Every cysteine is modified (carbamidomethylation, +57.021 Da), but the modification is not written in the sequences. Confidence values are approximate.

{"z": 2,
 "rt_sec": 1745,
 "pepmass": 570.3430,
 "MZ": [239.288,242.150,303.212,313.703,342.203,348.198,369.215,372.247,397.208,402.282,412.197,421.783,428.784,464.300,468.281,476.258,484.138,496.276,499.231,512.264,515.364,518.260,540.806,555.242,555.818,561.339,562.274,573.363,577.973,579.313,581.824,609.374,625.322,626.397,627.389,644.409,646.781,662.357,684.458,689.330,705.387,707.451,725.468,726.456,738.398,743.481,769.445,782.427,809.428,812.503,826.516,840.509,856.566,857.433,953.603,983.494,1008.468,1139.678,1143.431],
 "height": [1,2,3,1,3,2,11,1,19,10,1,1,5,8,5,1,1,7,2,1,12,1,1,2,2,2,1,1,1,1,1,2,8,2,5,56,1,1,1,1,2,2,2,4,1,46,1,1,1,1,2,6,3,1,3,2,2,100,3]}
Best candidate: WPLVAALLLGS
Estimated probability: 0.98
Other contenders: n/a
Mods: none; Molecular formula: C56H90N12O13; Theoretical neutral mass: 1138.6750 Da; Share of listed intensity explained: 30%; Bonds covered: 4 of 10; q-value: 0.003; Cleavage: one end was not made by the enzyme
Ion assignments:
* 573.363 = y6+
* 626.397 = y7-H2O+
* 644.409 = y7+
* 725.468 = y8-H2O+
* 743.481 = y8+
* 856.566 = y9+

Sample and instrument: The origin of the sample is Homo sapiens. The study asks which factors drive structural valve deterioration of bioprosthetic heart valves fixed with ethylene glycol diglycidyl ether (EGDE) instead of glutaraldehyde. Proteomes of EGDE-treated bioprosthetic valves explanted because of structural valve deterioration were compared with native aortic valves excised for calcific aortic valve disease. Proteins were proteolysed with trypsin. Spectra were acquired on maXis.